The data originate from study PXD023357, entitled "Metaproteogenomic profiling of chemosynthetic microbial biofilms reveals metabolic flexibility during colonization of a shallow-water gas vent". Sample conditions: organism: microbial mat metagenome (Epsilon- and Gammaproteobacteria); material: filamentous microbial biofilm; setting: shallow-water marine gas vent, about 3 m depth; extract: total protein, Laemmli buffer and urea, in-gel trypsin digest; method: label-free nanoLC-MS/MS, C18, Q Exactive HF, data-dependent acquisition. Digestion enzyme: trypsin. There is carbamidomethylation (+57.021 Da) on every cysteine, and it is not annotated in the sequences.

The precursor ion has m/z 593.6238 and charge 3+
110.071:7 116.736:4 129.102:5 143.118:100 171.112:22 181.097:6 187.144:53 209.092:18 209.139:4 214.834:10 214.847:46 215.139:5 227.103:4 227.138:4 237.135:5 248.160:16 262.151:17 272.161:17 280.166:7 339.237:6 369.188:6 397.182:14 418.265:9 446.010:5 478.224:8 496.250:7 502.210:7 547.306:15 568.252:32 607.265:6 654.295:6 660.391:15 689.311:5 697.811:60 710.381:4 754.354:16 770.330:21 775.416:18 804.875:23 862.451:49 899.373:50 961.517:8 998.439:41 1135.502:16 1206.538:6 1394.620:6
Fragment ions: a2 = 143.12; y12^2 = 697.81; int IT-CO = 187.14; y7 = 899.37; y8 = 998.44; y9^2 = 568.25; y14^2 = 804.88; b2 = 171.11; y6 = 770.33; b3 = 272.16; y9 = 1135.50; y13^2 = 754.35; int STAH = 397.18; y4 = 478.22; immonium H = 110.07; y11^2 = 654.30; y5 = 607.27; y10 = 1206.54; y12 = 1394.62; int IT = 215.14; int HV = 237.14; int HV-CO = 209.14
Hits:
* GITISTAHVEYESDTR	55%
* GITIATSHVEYESDTR	45%
Measured neutral mass: 1777.850 Da